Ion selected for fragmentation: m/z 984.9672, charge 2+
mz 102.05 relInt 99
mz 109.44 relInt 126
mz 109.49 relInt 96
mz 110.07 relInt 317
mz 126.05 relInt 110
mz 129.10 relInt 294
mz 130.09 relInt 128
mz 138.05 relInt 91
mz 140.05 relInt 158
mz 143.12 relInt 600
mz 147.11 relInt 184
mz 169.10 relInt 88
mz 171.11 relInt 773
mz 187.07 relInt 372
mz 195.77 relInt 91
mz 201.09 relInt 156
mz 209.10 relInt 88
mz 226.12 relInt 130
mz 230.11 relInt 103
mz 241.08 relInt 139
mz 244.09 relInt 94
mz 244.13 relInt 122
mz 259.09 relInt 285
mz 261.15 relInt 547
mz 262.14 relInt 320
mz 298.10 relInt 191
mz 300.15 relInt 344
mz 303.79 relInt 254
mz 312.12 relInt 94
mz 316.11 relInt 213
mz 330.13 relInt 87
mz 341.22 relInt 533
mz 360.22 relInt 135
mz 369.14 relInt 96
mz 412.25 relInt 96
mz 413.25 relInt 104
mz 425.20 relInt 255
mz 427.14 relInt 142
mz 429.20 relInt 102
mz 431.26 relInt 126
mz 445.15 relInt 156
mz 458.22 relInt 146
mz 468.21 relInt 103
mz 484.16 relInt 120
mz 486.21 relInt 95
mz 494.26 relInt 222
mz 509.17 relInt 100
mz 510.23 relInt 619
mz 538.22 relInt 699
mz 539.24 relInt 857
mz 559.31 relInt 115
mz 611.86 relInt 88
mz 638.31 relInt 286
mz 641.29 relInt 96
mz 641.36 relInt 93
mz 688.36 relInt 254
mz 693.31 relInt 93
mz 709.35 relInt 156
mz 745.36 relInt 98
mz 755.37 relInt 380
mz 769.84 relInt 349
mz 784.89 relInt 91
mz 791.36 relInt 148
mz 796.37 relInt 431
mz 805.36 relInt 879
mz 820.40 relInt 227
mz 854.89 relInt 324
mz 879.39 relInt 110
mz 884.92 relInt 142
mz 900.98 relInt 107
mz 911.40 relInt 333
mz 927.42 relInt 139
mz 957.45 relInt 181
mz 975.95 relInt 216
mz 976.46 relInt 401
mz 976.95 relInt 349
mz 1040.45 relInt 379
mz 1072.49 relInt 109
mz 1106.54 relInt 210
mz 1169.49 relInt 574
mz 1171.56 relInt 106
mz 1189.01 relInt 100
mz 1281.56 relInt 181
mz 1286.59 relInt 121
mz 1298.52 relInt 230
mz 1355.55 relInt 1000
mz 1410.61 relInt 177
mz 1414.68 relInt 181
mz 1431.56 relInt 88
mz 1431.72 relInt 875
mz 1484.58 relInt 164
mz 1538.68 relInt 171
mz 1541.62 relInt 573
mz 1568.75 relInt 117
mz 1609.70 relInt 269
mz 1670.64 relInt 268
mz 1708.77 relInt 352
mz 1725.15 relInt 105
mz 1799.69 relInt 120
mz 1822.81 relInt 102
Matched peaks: 147.11 y1 +K | 261.15 y2 +N | 360.22 y3 +V | 431.26 y4 +A | 559.31 y5 +Q | 688.36 y6 +E | 1106.54 y9 +RFD | 1431.72 y12 +PLD | 1568.75 y13 +H | 784.89 y13++ | 820.40 y14++ +A | 884.92 y15++ +E | 201.09 b2 +AE | 330.13 b3 +E | 538.22 b5 +AH | 1281.56 b11 | 641.29 b11++ | 1410.61 b12 +E | 1538.68 b13 +Q | 769.84 b13++ | 1609.70 b14 +A | 805.36 b14++ | 1708.77 b15 +V | 854.89 b15++ | 1822.81 b16 +N | 129.10 y1-H2O | 130.09 y1-NH3 | 244.13 y2-NH3 | 1414.68 y12-NH3 | 312.12 b3-H2O | 510.23 a5 | 975.95 p-H2O++ | 976.46 p-NH3++ | 102.05 immonium E | 110.07 immonium H
Sequences that fit: {"AEEAHPLDRFDEQAVNK": "99%"}
Monoisotopic mass: 1967.9337 Da
Explained intensity: 39%
Cleavages seen: 11 of 16
Neutral mass: 1967.920 Da
Termini: one end was not made by the enzyme
Order not shown by the fragments: A1-E2, P6-D8, R9-D11

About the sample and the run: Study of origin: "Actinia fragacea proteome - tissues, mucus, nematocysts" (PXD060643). organism=Actinia fragacea. Conditions of this sample: extract: SDT buffer protein extract, trypsin digest. The digestion used trypsin. Which instrument and fragmentation? Q Exactive HF and HCD.